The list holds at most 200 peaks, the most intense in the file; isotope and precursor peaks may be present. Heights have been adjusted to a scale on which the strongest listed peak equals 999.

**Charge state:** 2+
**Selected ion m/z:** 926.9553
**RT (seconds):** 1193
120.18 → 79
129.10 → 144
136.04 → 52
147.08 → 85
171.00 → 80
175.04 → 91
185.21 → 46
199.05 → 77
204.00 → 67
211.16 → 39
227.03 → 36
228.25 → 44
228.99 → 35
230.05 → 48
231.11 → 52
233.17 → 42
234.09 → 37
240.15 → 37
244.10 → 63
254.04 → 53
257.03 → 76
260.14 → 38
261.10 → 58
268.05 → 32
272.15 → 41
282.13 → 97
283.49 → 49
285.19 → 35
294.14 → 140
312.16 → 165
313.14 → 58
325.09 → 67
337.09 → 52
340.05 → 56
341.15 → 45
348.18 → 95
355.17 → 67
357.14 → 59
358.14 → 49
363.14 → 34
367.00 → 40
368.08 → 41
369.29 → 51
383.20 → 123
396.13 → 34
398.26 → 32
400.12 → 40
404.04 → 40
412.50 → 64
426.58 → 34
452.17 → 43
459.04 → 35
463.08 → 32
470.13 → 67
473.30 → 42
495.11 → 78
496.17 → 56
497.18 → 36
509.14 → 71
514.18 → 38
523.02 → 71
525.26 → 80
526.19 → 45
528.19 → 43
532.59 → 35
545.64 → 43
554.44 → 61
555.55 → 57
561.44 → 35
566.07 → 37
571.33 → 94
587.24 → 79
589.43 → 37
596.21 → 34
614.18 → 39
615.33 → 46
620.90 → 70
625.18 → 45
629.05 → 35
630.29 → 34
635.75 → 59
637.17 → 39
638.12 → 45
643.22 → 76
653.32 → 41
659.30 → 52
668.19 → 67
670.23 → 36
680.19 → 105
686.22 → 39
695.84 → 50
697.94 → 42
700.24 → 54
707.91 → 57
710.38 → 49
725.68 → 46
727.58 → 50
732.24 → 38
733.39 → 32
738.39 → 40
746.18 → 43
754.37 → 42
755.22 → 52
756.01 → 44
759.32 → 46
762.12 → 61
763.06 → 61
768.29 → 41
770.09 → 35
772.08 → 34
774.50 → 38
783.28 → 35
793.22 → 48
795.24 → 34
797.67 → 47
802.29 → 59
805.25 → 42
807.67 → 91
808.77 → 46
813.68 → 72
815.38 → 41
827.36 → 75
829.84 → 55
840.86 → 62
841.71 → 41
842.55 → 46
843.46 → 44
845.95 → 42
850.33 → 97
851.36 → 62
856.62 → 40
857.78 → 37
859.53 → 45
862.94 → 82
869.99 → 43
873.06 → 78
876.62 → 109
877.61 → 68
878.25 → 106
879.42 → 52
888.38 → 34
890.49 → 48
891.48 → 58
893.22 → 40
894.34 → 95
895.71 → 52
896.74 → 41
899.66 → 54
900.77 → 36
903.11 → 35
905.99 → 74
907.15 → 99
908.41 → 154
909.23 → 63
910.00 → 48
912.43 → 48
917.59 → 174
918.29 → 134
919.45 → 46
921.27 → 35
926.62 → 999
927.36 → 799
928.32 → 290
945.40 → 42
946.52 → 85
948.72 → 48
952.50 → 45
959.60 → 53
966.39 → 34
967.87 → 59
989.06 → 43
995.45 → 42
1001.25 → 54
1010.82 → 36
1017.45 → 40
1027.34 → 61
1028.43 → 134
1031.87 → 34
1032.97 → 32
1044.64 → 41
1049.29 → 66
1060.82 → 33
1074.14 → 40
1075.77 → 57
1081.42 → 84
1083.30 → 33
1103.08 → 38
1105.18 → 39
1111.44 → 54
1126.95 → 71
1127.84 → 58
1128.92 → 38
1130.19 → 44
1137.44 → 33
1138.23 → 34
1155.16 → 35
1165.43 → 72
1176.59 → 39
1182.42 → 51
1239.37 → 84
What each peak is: b3 = 312.16, y1-H2O = 129.10, b3-H2O = 294.14, parent-H2O(2+) = 918.29, b4 = 383.20, y21(2+) = 876.62, y8 = 680.19, y10 = 850.33, y4 = 348.18, b11 = 946.52, y1 = 147.08, y13 = 1081.42, y15 = 1239.37, a2 = 171.00, immonium F = 120.18, y5 = 495.11, b2 = 199.05, b5 = 470.13, y2 = 204.00, y10+i = 851.36, y14 = 1182.42, y9 = 793.22, b10 = 859.53, b5-H2O = 452.17, b9-H2O = 754.37, b8-H2O = 653.32, b7 = 614.18, y6 = 566.07, b7-H2O = 596.21
Sequences that fit:
1. TPLASGSGTSSGGLGGAFGSGK - 99%
Mods: none | Calculated mass: 1851.8963 Da | Error: -0.1 ppm | Intensity explained: 18% | Species: Drosophila melanogaster | Neutral mass: 1851.896 Da

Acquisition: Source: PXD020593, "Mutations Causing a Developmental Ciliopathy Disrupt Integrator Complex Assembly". The study covers Drosophila melanogaster and Homo sapiens. Protease: trypsin. Instrument = Orbitrap Fusion. MS2 resolution: low (0.5 m/z tolerance).